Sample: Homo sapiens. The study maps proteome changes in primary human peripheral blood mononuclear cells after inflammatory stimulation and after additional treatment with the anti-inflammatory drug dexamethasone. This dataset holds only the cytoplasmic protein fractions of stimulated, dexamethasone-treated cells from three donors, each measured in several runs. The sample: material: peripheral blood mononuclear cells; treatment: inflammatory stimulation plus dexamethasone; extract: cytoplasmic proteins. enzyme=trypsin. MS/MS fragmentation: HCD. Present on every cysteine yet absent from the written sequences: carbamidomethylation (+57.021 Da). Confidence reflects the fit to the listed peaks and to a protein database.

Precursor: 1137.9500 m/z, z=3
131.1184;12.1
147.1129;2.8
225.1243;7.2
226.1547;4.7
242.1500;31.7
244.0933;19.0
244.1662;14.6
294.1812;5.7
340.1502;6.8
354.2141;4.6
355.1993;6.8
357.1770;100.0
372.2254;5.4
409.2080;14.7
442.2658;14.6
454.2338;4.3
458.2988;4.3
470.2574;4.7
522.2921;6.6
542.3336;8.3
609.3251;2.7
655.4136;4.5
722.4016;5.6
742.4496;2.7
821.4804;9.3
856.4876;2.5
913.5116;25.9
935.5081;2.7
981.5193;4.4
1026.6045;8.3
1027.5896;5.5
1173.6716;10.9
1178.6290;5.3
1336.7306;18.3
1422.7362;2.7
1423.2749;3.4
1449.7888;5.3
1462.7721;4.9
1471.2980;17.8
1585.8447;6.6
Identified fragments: y1 (147.11) | b2-NH3 (225.12) | y2-H2O (226.15) | b2 (242.15) | internal QD (244.09) | y2 (244.17) | internal PPV (294.18) | b3-NH3 (340.15) | y3-H2O (354.21) | y3-NH3 (355.20) | b3 (357.18) | y3 (372.23) | internal PPVD (409.21) | a4 (442.27) | internal QDLP (454.23) | b4 (470.26) | internal PPVDL (522.29) | y5 (542.33) | internal PPVDLS (609.33) | y6 (655.41) | y7 (742.45) | y8 (856.49) | y9 (913.51) | b18^2 (981.52) | y10 (1026.60) | y11 (1173.67) | y12 (1336.73) | y26^2 (1422.74) | y13 (1449.79) | y27-NH3^2 (1462.77) | y27^2 (1471.30)
Top hit: IQDLPPVDLSLVNKDENAIYFLGNSLGLQPK picked at isotope +1 (prob. 0.90)
PTMs: none; Formula: C155H248N38O48; Share of listed intensity explained: 87%; Source protein: Kynureninase (KYNU, Q16719); Position in protein: 51-81; Protein's organism: Homo sapiens